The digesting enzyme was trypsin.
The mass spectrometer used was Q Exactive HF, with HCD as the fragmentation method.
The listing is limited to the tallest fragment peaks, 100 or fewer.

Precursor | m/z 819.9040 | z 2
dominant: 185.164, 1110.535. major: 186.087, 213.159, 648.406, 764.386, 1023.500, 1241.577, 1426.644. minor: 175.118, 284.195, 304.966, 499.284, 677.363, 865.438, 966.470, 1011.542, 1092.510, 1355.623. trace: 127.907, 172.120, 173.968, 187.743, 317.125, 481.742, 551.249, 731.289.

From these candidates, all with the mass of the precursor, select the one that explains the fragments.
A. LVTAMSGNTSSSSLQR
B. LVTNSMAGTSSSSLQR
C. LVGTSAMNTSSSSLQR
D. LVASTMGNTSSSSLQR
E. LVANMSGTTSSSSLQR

E, which is LVANMSGTTSSSSLQR.

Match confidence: 0.99
Annotation:
- 175.118: y1 +R
- 677.363: y6
- 764.386: y7 +S
- 865.438: y8 +T
- 966.470: y9 +T
- 1023.500: y10 +G
- 1110.535: y11 +S
- 1241.577: y12 +M
- 1355.623: y13 +N
- 1426.644: y14 +A
- 213.159: b2 +LV
- 284.195: b3 +A
- 1092.510: y11-H2O
- 185.164: a2
- 186.087: int AN
- 317.125: int ANM